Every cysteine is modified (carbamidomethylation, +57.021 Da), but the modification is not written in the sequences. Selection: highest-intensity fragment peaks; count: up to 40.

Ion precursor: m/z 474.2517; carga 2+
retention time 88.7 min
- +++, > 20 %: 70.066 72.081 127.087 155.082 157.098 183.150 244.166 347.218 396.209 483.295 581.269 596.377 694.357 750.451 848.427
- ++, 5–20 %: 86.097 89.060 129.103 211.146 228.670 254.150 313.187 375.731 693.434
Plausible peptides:
- VGPLGLS(ph)PK	almost certain, 99%
Formula: C40H71N10O14P | Monoisotopic mass: 946.4889 Da | Matched intensity: 98% | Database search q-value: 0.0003 | Measured neutral mass: 946.489 Da | Stretches of unproven order: G5-S7, P8-K9
Explained peaks:
Imm-V	72.08
Imm-P	70.07
y7-98^2+	347.22
y7^2+	396.21
y5	581.27
int(PL-28)	183.15
y5-98	483.30
y2	244.17
y6	694.36
int(GP)	155.08
y6-98	596.38
y8-98	750.45
b2	157.10
y8	848.43
int(GP-28)	127.09
b3	254.15
Imm-L/I	86.10
a2	129.10
int(PL)	211.15
y8-98^2+	375.73
y7-98	693.43
y3-98	313.19

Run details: The sample material stems from Caenorhabditis elegans. Experimental condition: material: whole animals, neuronal proteins labelled by TurboID; genotype: pan-neuronal pkc-1(A160E) gain of function; pan-neuronal TurboID; time: young adult; extract: streptavidin-enriched proteins, phosphopeptides. For digestion, trypsin was used. How were the spectra acquired? On Q Exactive HF, using HCD.